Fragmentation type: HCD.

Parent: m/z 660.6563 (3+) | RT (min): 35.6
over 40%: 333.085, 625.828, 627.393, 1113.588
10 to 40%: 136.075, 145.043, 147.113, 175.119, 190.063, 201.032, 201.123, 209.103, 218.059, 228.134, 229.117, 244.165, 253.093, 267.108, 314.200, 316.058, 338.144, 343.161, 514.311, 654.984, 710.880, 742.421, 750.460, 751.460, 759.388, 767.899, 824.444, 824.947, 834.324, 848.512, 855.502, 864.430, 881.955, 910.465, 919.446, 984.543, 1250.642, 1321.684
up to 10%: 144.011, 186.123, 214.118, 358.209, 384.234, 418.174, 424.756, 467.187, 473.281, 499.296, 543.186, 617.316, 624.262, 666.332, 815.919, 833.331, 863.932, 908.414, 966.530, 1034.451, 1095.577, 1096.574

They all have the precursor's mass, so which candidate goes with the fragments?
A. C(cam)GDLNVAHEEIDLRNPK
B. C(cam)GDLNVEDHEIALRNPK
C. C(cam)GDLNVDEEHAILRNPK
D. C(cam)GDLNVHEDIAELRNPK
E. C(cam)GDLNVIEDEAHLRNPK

Option A, C(cam)GDLNVAHEEIDLRNPK. Matched b and y ions stand at 20 for A, 14 for B, 14 for C, 14 for D and 14 for E.

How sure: 0.99
Annotation: 333.09 is b3 | 627.39 is y5 | 1113.59 is y9 | 625.83 is y10++ | 218.06 is b2 | 984.54 is y8 | 767.90 is y13++ | 742.42 is y6 | 1250.64 is y10 | 910.47 is y16++ | 710.88 is y12++ | 314.20 is y5++ | 244.17 is y2 | 190.06 is a2 | 824.95 is y14++ 13C | 855.50 is y7 | 1321.68 is y11 | 209.10 is internal AH | 881.96 is y15++ | 824.44 is y14++ | 147.11 is y1 | 201.12 is internal DL-CO | 228.13 is internal LN | 343.16 is internal DLN | 759.39 is y13-NH3++ | 229.12 is internal DL | 267.11 is internal HE | 514.31 is y4 | 654.98 is precursor-NH3+++ | 338.14 is internal AHE | 1096.57 is y9-H2O 13C | 543.19 is b5-NH3 | 384.23 is internal LRN | 617.32 is y10-NH3++ | 467.19 is internal AHEE | 214.12 is internal NV | 966.53 is y8-H2O | 1095.58 is y9-H2O | 358.21 is y3 | 186.12 is internal NV-CO